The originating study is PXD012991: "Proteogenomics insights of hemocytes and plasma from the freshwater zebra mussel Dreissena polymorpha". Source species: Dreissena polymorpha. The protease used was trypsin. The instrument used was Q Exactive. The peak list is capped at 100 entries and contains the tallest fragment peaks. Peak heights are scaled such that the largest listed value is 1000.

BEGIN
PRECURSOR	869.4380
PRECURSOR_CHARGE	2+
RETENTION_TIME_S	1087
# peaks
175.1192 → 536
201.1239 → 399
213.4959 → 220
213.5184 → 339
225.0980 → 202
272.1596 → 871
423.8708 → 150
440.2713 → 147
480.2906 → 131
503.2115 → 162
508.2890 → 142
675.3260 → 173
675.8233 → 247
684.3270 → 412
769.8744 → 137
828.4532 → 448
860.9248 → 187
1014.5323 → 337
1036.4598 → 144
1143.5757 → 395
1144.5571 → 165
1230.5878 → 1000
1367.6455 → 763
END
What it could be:
1. TVAVHSEADSMAVHKR (confident)
Calculated mass: 1736.8628 Da | Cleavages seen: 9 of 15 | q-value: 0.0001 | Protein match: Propionyl-CoA carboxylase alpha chain, mitochondrial (DPMN_138067, A0A9D4JEA1) | Protein's organism: Dreissena polymorpha
Peak assignments:
y(1)	175.1192
b(2)	201.1239
int HS	225.0980
b(3)	272.1596
y(3)	440.2713
a(5)	480.2906
b(5)	508.2890
y(12)-H2O++	675.3260
y(12)-NH3++	675.8233
y(12)++	684.3270
y(7)	828.4532
precursor-NH3++	860.9248
y(9)	1014.5323
y(10)	1143.5757
y(11)	1230.5878
y(12)	1367.6455